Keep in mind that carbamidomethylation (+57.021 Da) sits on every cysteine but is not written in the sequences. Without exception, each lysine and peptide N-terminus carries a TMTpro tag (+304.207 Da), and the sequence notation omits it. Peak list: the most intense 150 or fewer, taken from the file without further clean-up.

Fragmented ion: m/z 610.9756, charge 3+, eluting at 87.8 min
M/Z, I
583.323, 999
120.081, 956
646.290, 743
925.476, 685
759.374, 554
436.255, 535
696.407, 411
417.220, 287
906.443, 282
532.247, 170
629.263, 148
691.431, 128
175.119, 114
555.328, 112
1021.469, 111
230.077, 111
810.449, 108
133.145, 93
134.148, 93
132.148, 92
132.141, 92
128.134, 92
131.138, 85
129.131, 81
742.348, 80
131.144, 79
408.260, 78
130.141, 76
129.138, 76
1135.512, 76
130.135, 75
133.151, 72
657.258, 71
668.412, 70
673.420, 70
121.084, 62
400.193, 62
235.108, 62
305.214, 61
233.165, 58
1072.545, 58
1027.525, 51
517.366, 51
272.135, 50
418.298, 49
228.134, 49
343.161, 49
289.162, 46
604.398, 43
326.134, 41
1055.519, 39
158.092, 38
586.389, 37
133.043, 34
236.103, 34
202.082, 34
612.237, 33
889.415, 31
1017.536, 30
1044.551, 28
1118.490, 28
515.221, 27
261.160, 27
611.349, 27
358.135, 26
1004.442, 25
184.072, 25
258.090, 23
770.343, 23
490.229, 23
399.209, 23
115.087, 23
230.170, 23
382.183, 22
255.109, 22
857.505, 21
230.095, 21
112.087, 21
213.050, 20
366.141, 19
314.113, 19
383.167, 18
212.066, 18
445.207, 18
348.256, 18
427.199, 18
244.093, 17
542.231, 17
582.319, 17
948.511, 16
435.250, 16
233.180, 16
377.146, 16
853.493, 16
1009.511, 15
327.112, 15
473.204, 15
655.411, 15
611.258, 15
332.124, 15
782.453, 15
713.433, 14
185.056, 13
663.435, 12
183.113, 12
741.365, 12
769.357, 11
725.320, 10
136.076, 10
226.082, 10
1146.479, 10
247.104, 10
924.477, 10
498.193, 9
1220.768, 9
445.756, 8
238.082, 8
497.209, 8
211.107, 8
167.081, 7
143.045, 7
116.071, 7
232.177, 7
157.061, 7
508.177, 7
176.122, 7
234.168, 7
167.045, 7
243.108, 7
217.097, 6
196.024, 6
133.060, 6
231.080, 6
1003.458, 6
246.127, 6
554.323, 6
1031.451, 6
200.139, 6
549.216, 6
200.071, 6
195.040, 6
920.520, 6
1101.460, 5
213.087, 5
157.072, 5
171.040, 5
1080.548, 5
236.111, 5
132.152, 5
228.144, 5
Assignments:
112.087  imm(R-NH3)
120.081  imm(F)
121.084  imm(F) isotope
128.134  tag reporter
129.131  tag reporter
129.138  tag reporter
130.135  tag reporter
130.141  tag reporter
131.138  tag reporter
131.144  tag reporter
132.141  tag reporter
132.148  tag reporter
132.152  tag reporter
133.145  tag reporter
133.151  tag reporter
134.148  tag reporter
158.092  y1-NH3
175.119  y1
176.122  y1 isotope
200.139  int. LN-CO
202.082  int. ND-CO
228.134  int. LN
230.077  int. ND
231.080  int. ND isotope
233.165  int. FL-CO
234.168  int. FL-CO isotope
243.108  int. QN
244.093  int. DQ
261.160  int. FL
272.135  y2-NH3
289.162  y2
305.214  intact tag
343.161  int. LND
358.135  int. NDQ
377.146  int. NDF
399.209  y3-H2O
400.193  y3-NH3
408.260  a1
417.220  y3
436.255  b1
445.207  y7-NH3++
490.229  int. FLND
515.221  y4-NH3
532.247  y4
555.328  a2
583.323  b2
629.263  y5-NH3
646.290  y5
668.412  a3
696.407  b3
741.365  y6-H2O
742.348  y6-NH3
759.374  y6
782.453  a4
810.449  b4
889.415  y7-NH3
906.443  y7
925.476  b5
1003.458  y8-H2O
1004.442  y8-NH3
1021.469  y8
1044.551  a6
1055.519  b6-NH3
1072.545  b6
1118.490  y9-NH3
1135.512  y9
Candidate peptides:
- MFLNDFLNDQNR (prob. 0.99)
PTMs: only the fixed ones; Calculated mass: 1829.9055 Da; Precursor mass error: -0.3 ppm; Bond coverage: 11 of 11; Protein match: Hydroxymethylglutaryl-CoA synthase, cytoplasmic (Hmgcs1, P17425); Residues: 278-289; Species: Rattus norvegicus; Order not fixed by the main ion series: none

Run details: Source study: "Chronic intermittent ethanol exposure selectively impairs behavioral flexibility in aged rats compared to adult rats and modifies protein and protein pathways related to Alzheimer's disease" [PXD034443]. The sample was sourced from Rattus norvegicus. The sample: material: hippocampus; time: aged (70 weeks old at start); tmt mix: ethanol gavage and water gavage rats; fraction: 12. Digestion enzyme: trypsin. Which instrument? Q Exactive HF.